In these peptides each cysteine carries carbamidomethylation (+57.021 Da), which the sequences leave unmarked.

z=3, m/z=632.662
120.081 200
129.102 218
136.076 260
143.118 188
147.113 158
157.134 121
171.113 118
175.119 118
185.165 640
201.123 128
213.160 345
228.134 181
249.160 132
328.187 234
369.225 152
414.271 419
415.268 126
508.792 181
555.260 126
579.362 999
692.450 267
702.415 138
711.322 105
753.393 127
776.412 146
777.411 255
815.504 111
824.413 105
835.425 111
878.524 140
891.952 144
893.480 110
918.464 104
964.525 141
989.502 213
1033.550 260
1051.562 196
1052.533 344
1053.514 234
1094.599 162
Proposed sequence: INYFDDAELIAEQVKK - highly likely, 90%
Modifications: none
Monoisotopic mass: 1894.9676 Da
Share of listed intensity explained: 18%
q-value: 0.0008
Neutral mass: 1894.964 Da
Fragment ions: 120.081 imm(F), 129.102 y1-H2O, 136.076 imm(Y), 147.113 y1, 228.134 b2, 702.415 y6, 753.393 y13++, 815.504 y7, 891.952 y15++

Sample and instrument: The proteins underwent trypsin digestion. Mass spectrometer Orbitrap Exploris 480, fragmentation HCD.